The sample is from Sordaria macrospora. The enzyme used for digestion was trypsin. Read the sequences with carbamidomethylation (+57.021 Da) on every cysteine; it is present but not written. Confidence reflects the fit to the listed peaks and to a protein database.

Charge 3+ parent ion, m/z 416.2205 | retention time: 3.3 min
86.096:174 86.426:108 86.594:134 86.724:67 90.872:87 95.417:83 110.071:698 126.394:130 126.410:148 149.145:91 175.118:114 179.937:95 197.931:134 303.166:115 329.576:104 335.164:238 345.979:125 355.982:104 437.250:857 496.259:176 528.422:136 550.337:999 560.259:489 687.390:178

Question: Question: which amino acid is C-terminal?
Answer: Arginine, R.

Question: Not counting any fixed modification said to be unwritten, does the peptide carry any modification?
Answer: Yes. Modification list: oxidation on M1.

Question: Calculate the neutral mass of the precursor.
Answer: The expression (m/z − 1.00728) × 3 evaluates to 1245.640 Da.

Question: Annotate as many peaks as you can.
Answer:
y4: 550.337
y3: 437.250
imm(H): 110.071
b5: 560.259
y5: 687.390
b5-CH4SO: 496.259
imm(L/I): 86.096
y1: 175.118

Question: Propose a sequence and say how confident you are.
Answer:
#1 M[Oxidation]RGQAHIVYR: 90%

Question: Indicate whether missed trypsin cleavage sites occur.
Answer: 1 missed, following R2.